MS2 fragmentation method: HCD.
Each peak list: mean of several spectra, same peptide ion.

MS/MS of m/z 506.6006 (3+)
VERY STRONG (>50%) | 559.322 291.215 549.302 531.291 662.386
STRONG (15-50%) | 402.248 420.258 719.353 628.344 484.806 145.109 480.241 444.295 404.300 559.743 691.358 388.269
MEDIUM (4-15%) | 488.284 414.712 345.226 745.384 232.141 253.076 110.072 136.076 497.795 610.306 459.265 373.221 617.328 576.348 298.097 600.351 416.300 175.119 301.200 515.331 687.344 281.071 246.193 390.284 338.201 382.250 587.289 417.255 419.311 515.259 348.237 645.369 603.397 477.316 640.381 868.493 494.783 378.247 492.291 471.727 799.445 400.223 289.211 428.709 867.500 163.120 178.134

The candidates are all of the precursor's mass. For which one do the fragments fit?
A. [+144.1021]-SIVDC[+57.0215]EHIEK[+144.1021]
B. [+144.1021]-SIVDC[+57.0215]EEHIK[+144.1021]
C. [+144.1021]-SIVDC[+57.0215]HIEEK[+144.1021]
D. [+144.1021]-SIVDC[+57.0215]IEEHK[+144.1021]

Choose C, [+144.1021]-SIVDC[+57.0215]HIEEK[+144.1021]. Per candidate, the matched b and y ions number 11 for A, 11 for B, 14 for C and 10 for D.

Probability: 0.99
Peak assignments: 559.322: b4, 291.215: y1, 549.302: y3, 531.291: y3-H2O, 662.386: y4, 402.248: y2-H2O, 420.258: y2, 719.353: b5, 145.109: tag ion, 480.241: y6++, 444.295: b3, 691.358: a5, 345.226: b2, 232.141: b1, 110.072: Imm-H, 298.097: int(C[+57.0215]H), 416.300: a3, 587.289: y8++, 471.727: y6-NH3++, 799.445: y5, 400.223: y5++, 428.709: b6++